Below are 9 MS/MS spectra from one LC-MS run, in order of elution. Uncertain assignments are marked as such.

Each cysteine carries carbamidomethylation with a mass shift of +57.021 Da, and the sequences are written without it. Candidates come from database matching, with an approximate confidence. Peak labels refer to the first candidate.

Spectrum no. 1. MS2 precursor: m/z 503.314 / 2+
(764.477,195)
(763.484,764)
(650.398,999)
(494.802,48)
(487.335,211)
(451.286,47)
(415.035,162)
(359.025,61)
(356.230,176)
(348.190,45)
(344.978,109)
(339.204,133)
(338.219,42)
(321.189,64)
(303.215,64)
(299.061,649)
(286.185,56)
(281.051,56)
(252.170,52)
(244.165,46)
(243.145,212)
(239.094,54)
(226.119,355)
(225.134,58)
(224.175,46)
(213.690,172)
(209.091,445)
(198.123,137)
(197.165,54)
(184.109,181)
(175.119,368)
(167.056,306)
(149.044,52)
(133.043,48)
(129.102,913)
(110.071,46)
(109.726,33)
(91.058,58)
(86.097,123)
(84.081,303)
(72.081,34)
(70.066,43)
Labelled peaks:
mz,ion
175.119,y1 +R
650.398,y5
763.484,y6 +L
243.145,b2 +KN
356.230,b3 +L
225.134,b2-H2O
226.119,b2-NH3
338.219,b3-H2O
339.204,b3-NH3
494.802,parent-NH3++
84.081,Imm-K-NH3
86.097,Imm-L/I
Proposed peptide: KNLLSKFR, probability 0.30
Precursor neutral mass: 1004.613 Da

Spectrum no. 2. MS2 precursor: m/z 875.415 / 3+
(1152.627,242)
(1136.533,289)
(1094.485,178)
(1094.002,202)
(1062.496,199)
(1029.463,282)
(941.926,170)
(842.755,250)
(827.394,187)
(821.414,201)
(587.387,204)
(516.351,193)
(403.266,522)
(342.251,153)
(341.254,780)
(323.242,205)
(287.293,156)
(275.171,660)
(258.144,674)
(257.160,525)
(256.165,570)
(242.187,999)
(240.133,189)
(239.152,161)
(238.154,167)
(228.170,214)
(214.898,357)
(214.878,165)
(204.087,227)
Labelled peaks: no assignments
Proposed peptide: unidentified
Precursor neutral mass: 2623.223 Da

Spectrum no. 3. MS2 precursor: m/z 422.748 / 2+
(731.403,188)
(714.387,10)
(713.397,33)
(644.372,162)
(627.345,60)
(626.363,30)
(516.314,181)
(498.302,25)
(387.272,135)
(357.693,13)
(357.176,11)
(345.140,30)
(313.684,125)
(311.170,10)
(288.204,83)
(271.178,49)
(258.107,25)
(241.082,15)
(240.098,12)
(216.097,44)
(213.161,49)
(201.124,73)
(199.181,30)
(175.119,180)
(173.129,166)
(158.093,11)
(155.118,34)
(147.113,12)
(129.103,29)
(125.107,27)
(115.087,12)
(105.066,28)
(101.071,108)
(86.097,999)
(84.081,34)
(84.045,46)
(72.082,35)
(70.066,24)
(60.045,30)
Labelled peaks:
mz,ion
175.119,y1 +R
288.204,y2 +L
387.272,y3 +V
516.314,y4 +E
644.372,y5 +Q
731.403,y6 +S
201.124,b2 +LS
158.093,y1-NH3
271.178,y2-NH3
498.302,y4-H2O
626.363,y5-H2O
627.345,y5-NH3
313.684,y5-H2O++
713.397,y6-H2O
357.693,y6-NH3++
311.170,b3-H2O
173.129,a2
213.161,VL internal
216.097,SQ internal
240.098,QE-H2O internal
258.107,QE internal
345.140,SQE internal
357.176,QEV internal
60.045,Imm-S
72.082,Imm-V
84.045,Imm-E-H2O
86.097,Imm-L/I
101.071,Imm-Q
Proposed peptide: LSQEVLR, probability 0.98
Modifications: none
Molecular formula: C36H65N11O12
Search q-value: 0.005
Precursor neutral mass: 843.481 Da
Order not shown by the fragments: none

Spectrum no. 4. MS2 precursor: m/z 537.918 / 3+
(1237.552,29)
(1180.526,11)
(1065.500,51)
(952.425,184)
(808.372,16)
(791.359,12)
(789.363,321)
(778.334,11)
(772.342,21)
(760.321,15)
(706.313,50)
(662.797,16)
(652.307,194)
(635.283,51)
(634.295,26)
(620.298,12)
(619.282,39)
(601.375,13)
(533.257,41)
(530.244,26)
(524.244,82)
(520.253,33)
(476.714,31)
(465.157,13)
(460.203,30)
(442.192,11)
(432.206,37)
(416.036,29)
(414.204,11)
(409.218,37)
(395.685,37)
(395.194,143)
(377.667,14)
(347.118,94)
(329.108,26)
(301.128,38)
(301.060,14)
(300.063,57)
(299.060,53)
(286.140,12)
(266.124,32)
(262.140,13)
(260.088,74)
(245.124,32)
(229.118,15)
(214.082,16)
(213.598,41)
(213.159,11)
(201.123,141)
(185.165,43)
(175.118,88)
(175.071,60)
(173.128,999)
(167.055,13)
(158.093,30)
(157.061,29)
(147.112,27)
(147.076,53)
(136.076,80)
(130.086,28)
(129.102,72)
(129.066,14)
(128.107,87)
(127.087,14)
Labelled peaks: no assignments
Proposed peptide: not identified
Precursor neutral mass: 1610.732 Da

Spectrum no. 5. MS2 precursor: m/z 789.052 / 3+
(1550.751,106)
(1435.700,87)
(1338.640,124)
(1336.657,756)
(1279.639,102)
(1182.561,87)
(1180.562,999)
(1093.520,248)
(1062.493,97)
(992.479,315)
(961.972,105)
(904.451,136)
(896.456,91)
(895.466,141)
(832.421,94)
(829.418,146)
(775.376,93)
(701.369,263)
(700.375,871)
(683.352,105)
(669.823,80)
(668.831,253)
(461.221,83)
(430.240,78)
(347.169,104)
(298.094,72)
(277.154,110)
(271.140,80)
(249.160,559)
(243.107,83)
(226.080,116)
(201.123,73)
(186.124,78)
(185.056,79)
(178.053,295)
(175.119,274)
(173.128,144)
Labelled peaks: no assignments
Proposed peptide: no reliable match
Precursor neutral mass: 2364.134 Da

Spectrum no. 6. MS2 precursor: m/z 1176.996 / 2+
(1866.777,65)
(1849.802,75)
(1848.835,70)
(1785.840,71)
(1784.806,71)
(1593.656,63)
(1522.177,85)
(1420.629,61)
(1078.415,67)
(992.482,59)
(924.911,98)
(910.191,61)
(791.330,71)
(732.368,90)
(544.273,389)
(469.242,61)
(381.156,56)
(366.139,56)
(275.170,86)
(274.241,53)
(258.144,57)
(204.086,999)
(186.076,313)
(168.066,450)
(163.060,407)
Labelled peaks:
mz,ion
275.170,y2 +QK
544.273,y5 +PGD
791.330,y7 +SC
1078.415,y10 +GDD
1593.656,y14
1866.777,y16 +CL
258.144,y2-NH3
469.242,b5-H2O
Proposed peptide: GTNTICLVQCQGDDSCPGDQK, probability 0.90
Modifications: only the fixed ones
Molecular formula: C91H149N29O38S3
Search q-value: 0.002
Precursor neutral mass: 2351.977 Da
Order not shown by the fragments: G1-I5, C6-L7, V8-Q11, G12-D14, S15-C16, P17-D19, Q20-K21

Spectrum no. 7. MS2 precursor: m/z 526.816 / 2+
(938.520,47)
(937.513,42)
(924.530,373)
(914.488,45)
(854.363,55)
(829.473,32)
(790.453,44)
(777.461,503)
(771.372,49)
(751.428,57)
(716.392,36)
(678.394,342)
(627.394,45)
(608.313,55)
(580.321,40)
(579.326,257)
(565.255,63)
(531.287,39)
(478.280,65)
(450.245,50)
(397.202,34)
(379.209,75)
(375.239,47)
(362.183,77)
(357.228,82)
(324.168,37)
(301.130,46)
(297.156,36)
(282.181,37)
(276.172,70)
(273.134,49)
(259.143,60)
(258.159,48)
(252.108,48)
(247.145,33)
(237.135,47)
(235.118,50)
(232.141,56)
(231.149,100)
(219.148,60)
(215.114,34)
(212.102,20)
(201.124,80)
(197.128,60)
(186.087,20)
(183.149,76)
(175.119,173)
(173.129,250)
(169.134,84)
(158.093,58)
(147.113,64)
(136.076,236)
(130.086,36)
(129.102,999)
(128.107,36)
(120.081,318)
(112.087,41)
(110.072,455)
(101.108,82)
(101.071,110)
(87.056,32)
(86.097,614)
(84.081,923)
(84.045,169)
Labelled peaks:
mz,ion
147.113,y1 +K
579.326,y4 +ERF
678.394,y5 +V
777.461,y6 +V
924.530,y7 +F
276.172,b2 +KF
375.239,b3 +V
129.102,y1-H2O
130.086,y1-NH3
258.159,b2-H2O
259.143,b2-NH3
357.228,b3-H2O
101.108,a1
84.045,Imm-E-H2O
84.081,Imm-K-NH3
112.087,Imm-R-NH3
120.081,Imm-F
Proposed peptide: KFVVERFK, probability 0.60
Precursor neutral mass: 1051.617 Da

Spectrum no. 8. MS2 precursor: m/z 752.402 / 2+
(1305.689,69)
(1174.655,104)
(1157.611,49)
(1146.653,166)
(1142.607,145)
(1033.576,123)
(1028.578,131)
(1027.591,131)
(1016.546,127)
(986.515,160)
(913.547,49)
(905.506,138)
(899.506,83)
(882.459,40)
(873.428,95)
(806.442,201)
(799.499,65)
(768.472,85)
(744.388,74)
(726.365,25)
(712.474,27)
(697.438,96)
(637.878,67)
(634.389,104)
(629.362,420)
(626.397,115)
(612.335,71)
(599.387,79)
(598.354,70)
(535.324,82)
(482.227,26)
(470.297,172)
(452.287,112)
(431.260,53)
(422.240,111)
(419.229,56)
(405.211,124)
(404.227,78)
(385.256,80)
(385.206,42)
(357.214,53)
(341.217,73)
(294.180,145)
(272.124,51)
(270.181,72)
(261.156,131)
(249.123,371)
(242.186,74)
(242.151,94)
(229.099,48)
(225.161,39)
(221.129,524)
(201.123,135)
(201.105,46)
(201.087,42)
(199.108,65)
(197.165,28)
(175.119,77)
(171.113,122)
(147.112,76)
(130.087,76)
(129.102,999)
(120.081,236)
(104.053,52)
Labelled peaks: no assignments
Proposed peptide: unknown
Precursor neutral mass: 1502.789 Da

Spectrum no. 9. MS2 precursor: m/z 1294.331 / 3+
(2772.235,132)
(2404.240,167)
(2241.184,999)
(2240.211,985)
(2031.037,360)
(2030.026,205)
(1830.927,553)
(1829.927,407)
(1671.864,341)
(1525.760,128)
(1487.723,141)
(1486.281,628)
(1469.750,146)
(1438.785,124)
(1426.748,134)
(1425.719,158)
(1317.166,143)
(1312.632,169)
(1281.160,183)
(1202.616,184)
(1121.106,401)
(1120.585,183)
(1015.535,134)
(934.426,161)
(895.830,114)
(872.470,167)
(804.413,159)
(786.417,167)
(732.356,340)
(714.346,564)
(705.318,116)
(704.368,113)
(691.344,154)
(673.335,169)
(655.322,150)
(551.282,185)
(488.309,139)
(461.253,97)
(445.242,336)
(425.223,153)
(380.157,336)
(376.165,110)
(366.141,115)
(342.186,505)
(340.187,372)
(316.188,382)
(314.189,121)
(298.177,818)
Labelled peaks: no assignments
Proposed peptide: no peptide assigned
Precursor neutral mass: 3879.971 Da

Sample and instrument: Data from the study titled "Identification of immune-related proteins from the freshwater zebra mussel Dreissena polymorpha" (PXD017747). The sample was sourced from Dreissena polymorpha. Digestion enzyme: trypsin. Analysis was carried out on Q Exactive HF.